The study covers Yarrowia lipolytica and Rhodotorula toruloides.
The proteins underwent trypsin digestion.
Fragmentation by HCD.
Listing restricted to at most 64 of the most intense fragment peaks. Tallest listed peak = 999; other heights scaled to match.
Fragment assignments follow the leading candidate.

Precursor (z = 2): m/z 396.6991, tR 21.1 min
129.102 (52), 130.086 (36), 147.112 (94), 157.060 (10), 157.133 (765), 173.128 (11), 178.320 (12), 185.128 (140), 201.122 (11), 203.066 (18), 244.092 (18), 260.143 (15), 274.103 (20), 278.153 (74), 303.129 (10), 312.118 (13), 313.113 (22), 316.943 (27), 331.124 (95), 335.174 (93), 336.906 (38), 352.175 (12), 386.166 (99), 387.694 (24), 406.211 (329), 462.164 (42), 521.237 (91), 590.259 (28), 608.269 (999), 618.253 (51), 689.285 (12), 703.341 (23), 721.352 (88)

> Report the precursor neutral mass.
Computed: 791.384 Da. Method: (m/z − 1.00728) × 2.

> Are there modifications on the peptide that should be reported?
No, none to report.

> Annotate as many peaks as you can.
129.102 y1-18, 130.086 y1-17, 147.112 y1, 157.133 a2, 173.128 internal-LS-28, 185.128 b2, 201.122 internal-LS, 203.066 internal-SD, 244.092 internal-DAG, 260.143 y2-18, 274.103 internal-SDA, 278.153 y2, 331.124 internal-SDAG, 335.174 y3, 352.175 y7-18(2+), 387.694 p-18(2+), 406.211 y4, 521.237 y5, 590.259 y6-18, 608.269 y6, 703.341 y7-18, 721.352 y7

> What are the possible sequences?
ALSDAGMK - 99%

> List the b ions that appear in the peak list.
b2.

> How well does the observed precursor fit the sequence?
The calculated value is m/z 396.6996, and the resulting error is -1.4 ppm.